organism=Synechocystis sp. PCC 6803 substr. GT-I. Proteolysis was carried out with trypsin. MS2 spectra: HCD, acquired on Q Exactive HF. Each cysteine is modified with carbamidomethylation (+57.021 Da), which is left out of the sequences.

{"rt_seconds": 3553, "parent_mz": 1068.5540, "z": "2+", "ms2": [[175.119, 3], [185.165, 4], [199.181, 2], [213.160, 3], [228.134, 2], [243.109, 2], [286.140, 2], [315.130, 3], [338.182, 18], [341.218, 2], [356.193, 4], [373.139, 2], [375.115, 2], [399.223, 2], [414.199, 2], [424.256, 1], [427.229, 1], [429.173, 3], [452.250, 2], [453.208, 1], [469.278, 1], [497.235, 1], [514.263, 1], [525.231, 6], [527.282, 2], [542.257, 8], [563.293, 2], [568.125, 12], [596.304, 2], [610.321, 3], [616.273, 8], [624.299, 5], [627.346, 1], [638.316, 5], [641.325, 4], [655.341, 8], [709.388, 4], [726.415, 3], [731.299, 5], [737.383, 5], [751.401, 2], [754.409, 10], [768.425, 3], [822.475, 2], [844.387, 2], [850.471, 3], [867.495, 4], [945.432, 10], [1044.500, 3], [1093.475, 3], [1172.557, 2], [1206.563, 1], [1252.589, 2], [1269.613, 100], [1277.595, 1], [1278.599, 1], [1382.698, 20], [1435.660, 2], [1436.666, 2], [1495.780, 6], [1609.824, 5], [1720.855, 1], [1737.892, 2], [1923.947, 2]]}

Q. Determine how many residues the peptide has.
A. It contains 18 residues.

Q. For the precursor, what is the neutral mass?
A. 2135.093 Da, the result of (m/z minus 1.00728) times 2.

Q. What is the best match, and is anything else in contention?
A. IVN[Deamidated]AQNLLPQVTIDYDYR (prob. 98%)

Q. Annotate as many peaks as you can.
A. y1 (175.119), a2 (185.165), b2 (213.160), int(NL) (228.134), int(QN) (243.109), int(VN[Deamidated]A) (286.140), int(N[Deamidated]AQ) (315.130), y2 (338.182), int(NLL) (341.218), int(QNL) (356.193), b4 (399.223), int(VN[Deamidated]AQ) (414.199), int(AQNL) (427.229), int(N[Deamidated]AQN) (429.173), y3 (453.208), int(QNLL) (469.278), b5 (527.282), y4 (616.273), b6-NH3 (624.299), b6 (641.325), a7 (726.415), y5 (731.299), b7-NH3 (737.383), b7 (754.409), y6 (844.387), b8-NH3 (850.471), b8 (867.495), y7 (945.432), y8 (1044.500), y9 (1172.557), y10-NH3 (1252.589), y10 (1269.613), y11 (1382.698), y12 (1495.780), y13 (1609.824), y14-NH3 (1720.855), y14 (1737.892), y16 (1923.947)

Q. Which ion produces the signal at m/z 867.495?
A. The annotation at m/z 867.495 is b8, which stands for the first 8 residues (IVNAQNLL), charge 1+.

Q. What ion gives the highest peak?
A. Ion y10 is the peak at m/z 1269.613: the last 10 residues (PQVTIDYDYR), charge 1+.